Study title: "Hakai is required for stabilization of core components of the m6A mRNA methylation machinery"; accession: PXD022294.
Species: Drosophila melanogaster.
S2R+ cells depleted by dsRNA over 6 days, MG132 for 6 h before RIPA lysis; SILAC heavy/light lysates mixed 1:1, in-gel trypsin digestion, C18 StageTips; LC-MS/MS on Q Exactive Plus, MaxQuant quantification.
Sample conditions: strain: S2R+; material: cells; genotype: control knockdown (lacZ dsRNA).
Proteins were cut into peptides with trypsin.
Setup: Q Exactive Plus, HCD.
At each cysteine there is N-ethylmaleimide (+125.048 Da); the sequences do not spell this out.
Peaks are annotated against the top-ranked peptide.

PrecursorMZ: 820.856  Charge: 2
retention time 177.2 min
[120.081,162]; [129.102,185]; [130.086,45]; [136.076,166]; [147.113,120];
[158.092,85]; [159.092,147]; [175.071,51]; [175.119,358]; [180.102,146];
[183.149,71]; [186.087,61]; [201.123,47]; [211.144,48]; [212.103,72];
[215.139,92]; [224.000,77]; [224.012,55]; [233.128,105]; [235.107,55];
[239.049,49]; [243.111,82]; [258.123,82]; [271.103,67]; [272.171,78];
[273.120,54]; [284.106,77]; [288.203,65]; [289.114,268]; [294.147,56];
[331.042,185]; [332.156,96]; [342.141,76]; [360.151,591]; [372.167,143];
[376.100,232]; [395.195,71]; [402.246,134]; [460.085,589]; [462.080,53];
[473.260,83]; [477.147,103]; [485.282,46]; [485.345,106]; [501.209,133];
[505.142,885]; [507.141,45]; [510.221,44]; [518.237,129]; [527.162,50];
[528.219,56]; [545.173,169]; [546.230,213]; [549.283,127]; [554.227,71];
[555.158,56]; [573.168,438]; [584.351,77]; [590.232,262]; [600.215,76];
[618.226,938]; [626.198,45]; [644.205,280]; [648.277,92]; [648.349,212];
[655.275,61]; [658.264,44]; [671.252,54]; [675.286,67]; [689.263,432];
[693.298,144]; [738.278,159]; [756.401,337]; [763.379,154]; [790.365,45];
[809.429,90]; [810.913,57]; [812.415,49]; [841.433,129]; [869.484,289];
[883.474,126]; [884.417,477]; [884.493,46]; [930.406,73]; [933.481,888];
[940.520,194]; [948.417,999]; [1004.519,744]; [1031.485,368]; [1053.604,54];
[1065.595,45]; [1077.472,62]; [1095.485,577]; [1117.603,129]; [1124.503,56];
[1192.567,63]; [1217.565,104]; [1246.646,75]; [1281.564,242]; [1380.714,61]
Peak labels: 147.11 y1+ +K, 294.15 y2+ +M(+15.99), 395.20 y3+ +T, 510.22 y4+ +D, 738.28 y5+ +C, 948.42 y7+ +PI, 1095.49 y8+ +F, 1281.56 y9+ +W, 175.07 b2+ +SS, 289.11 b3+ +N, 360.15 b4+ +A, 546.23 b5+ +W, 693.30 b6+ +F, 129.10 y1-H2O+, 130.09 y1-NH3+, 884.42 y7-CH4SO+, 930.41 y7-H2O+, 1031.49 y8-CH4SO+, 1077.47 y8-H2O+, 1217.57 y9-CH4SO+, 271.10 b3-H2O+, 342.14 b4-H2O+, 528.22 b5-H2O+, 675.29 b6-H2O+, 332.16 a4+, 518.24 a5+, 273.12 int. SNA, 372.17 int. NAW, 554.23 int. PICD, 655.28 int. PICDT, 120.08 Imm-F, 159.09 Imm-W
Call: SSNAWFPICDTM(+15.99)K
Posterior probability: 0.99
Mods: oxidation on M12
Chemical formula: C72H105N17O23S2
Monoisotopic mass: 1639.7011 Da
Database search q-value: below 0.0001
Observed mass: 1639.697 Da
Residues whose order the peaks leave open: P7-I8